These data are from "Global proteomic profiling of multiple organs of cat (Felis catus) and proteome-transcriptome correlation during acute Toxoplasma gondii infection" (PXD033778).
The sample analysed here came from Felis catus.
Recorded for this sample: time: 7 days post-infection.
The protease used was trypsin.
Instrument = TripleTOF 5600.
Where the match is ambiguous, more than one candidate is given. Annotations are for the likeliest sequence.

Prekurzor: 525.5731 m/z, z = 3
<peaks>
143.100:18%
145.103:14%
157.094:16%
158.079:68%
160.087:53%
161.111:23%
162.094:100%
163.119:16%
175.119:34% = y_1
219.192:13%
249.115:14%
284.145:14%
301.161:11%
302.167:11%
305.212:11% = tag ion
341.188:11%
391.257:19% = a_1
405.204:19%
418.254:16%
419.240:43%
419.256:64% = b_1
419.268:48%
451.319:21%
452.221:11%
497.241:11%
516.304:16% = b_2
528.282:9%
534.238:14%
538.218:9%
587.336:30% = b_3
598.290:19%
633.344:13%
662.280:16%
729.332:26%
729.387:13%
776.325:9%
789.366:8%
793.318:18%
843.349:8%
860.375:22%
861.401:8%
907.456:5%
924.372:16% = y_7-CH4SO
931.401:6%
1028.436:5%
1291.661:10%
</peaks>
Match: [+304.2054]-NPAMM[+15.9949]QEM[+15.9949]MR
Match confidence: 30%
Other candidates: [+304.2054]-NPAM[+15.9949]MQEM[+15.9949]MR, 20%; [+304.2054]-NPAMM[+15.9949]QEMM[+15.9949]R, 20%; [+304.2054]-NPAM[+15.9949]MQEMM[+15.9949]R, 10%
Same sequence; the site is what is uncertain.